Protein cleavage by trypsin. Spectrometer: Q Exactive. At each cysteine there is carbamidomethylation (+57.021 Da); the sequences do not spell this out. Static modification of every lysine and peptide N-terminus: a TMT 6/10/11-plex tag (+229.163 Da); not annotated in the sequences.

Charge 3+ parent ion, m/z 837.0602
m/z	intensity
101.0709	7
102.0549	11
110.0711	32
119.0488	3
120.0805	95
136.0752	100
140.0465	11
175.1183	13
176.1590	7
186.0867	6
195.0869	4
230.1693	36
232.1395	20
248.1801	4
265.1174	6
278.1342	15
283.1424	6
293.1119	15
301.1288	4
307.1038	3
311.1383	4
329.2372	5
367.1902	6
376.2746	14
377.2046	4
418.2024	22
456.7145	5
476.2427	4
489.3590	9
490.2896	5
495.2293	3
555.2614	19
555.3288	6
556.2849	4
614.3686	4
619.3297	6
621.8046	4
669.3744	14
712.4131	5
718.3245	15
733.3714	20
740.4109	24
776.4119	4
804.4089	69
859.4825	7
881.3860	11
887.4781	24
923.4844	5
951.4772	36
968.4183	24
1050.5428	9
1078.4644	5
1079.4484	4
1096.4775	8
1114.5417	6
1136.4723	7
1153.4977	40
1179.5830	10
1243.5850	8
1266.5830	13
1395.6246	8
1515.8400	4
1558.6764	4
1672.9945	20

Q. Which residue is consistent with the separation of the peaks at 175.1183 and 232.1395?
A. For a gap of 57.0212, the match is glycine (G), with residue mass 57.0215.

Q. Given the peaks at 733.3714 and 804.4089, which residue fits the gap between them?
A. They sit 71.0375 apart, and that matches alanine (A) (residue mass 71.0371).

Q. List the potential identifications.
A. M(+15.99)LENAFYELGQSYYHGEGR
Certainty: confident, 99%

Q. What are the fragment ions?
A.
136.08	Y immonium
120.08	F immonium
804.41	b5
1153.50	y10
951.48	b6
230.17	cleaved tag
110.07	H immonium
740.41	b5-CH4SO
968.42	y8
887.48	b6-CH4SO
418.20	y4
232.14	y2
733.37	b4
555.26	y5
278.13	y5(2+)
718.32	y6
293.11	internal YE
669.37	b4-CH4SO
175.12	y1
1266.58	y11
102.05	E immonium
881.39	y7
1179.58	b8-CH4SO
1050.54	b7-CH4SO
1096.48	y9
1243.59	b8
1395.62	y12
101.07	Q immonium
1136.47	y10-NH3
555.33	b3-CH4SO
186.09	internal NA
283.14	internal FY-CO
265.12	internal YE-CO
619.33	b3
1114.54	b7
923.48	a6
490.29	b2
1078.46	y9-H2O
311.14	internal FY
1079.45	y9-NH3
1558.68	y13
301.13	internal YH
377.20	b1
776.41	a5
195.09	internal HG

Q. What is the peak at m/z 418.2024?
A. Peak m/z 418.2024 -> y4: the last 4 residues (GEGR), charge 1+.

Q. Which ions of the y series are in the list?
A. y1, y2, y4, y5, y6, y7, y8, y9, y10, y11, y12 and y13.

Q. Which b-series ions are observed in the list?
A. b1, b2, b3, b4, b5, b6, b7 and b8.